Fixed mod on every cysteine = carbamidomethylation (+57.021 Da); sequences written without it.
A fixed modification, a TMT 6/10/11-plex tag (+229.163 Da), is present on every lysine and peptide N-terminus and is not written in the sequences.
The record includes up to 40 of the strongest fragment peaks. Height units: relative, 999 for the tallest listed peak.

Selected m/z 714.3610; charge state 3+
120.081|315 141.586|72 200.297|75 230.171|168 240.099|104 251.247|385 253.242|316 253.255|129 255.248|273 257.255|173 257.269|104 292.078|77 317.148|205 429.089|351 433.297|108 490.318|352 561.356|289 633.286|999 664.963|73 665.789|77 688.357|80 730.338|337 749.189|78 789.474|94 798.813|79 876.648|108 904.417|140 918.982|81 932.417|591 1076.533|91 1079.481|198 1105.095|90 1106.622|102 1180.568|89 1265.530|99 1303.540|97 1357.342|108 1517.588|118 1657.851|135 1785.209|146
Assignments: 120.081 is imm(F); 230.171 is intact tag; 433.297 is y2; 490.318 is y3; 561.356 is y4; 633.286 is b3; 730.338 is b4; 904.417 is a6; 932.417 is b6; 1079.481 is b7
Possible identities:
  ECNPMAFIMEQAGGK 99%
Formula: C86[13C]8H151N21[15N]2O27S3
Mass error: +4.2 ppm
Explained intensity: 47%
Bond coverage: 7 of 14
Neutral mass: 2140.061 Da
Cleavage: one end was not made by the enzyme
Residues whose order the peaks leave open: E1-N3, M5-A6, I8-Q11, G14-K15

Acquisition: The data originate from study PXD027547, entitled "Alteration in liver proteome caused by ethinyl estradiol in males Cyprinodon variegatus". This one is from Cyprinodon variegatus. The sample: run type: fraction series; material: liver; sex: male; TMT mix: 5 ethinyl estradiol 100 ng/L pools and 5 solvent control (DMSO) pools; time: 7 days exposure. The enzyme used for digestion was trypsin. Instrument: LTQ Orbitrap Elite.